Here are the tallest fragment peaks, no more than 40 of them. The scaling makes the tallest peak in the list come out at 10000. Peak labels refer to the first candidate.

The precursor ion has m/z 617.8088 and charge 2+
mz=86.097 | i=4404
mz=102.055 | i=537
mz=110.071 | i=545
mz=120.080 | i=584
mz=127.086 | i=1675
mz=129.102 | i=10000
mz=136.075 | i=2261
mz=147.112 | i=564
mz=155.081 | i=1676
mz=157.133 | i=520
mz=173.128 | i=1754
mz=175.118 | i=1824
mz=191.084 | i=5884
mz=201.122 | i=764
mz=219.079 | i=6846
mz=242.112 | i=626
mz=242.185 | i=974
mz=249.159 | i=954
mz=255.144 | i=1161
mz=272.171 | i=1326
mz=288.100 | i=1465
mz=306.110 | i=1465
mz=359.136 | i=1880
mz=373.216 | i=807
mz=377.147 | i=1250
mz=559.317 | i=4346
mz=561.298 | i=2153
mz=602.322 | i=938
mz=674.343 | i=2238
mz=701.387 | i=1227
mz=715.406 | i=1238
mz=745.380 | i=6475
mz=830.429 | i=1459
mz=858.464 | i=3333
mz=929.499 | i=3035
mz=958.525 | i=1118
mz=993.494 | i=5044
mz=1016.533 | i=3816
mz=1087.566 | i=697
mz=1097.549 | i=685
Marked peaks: {"175.118": "y1 +R", "272.171": "y2 +P", "373.216": "y3 +T", "559.317": "y5 +SV", "674.343": "y6 +D", "745.380": "y7 +A", "858.464": "y8 +I", "929.499": "y9 +A", "1016.533": "y10 +S", "1087.566": "y11 +A", "219.079": "b2 +M(ox)A", "306.110": "b3 +S", "377.147": "b4 +A", "255.144": "y2-NH3", "155.081": "b2-CH4SO", "242.112": "b3-CH4SO", "288.100": "b3-H2O", "359.136": "b4-H2O", "191.084": "a2", "173.128": "int(VT-CO)", "201.122": "int(VT)", "86.097": "Imm-L/I"}
Peptide call: M(ox)ASAIADSVTPR
Confidence: 99%
Modifications: oxidation on M1
Monoisotopic mass: 1233.6023 Da
Error: +0.6 ppm
Bond coverage: 10 of 11
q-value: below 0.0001
Order taken from the database: S8-V9

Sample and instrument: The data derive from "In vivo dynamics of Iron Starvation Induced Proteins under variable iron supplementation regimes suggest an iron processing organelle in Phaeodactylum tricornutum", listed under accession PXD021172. Sample species: Phaeodactylum tricornutum. Experimental condition: material: cells. The protein sample was treated with trypsin for digestion. The experiment used Q Exactive Plus as its mass spectrometer.